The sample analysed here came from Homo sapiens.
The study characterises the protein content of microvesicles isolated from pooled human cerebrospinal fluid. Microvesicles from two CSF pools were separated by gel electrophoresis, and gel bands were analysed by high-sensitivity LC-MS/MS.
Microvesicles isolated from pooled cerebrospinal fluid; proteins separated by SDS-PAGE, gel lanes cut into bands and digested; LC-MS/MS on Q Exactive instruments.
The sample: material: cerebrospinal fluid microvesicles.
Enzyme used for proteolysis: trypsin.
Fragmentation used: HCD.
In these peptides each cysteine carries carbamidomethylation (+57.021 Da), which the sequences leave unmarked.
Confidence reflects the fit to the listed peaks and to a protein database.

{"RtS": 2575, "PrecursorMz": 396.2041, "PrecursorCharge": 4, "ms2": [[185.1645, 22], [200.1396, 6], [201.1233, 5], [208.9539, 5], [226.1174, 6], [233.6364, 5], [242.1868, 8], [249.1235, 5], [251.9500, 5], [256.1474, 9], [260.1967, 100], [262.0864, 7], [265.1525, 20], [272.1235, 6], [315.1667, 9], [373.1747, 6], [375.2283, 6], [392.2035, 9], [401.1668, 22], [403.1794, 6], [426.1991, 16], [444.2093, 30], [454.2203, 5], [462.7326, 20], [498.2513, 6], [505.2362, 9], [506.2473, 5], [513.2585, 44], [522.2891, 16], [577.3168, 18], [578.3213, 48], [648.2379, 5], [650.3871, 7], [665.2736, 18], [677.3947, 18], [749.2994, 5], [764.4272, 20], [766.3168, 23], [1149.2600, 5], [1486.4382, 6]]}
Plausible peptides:
1. AKDQ[Deamidated]LTCNKFDLK: secure, 99%
PTMs: deamidation on Q4; Calculated mass: 1580.7868 Da; Intensity explained: 51%; Source protein: Complement C3 (C3, P01024); Position in protein: 1352-1364; Observed mass: 1580.787 Da; Order not shown by the fragments: A1-K2, L12-K13
Explained peaks: b2 = 200.1396; y2-H2O = 242.1868; y2 = 260.1967; internal TC = 262.0864; b3 = 315.1667; internal KDQ[Deamidated] = 373.1747; y3 = 375.2283; b4-H2O = 426.1991; b4 = 444.2093; y7-NH3^2 = 454.2203; y7^2 = 462.7326; y8^2 = 513.2585; y4 = 522.2891; y5 = 650.3871; y6 = 764.4272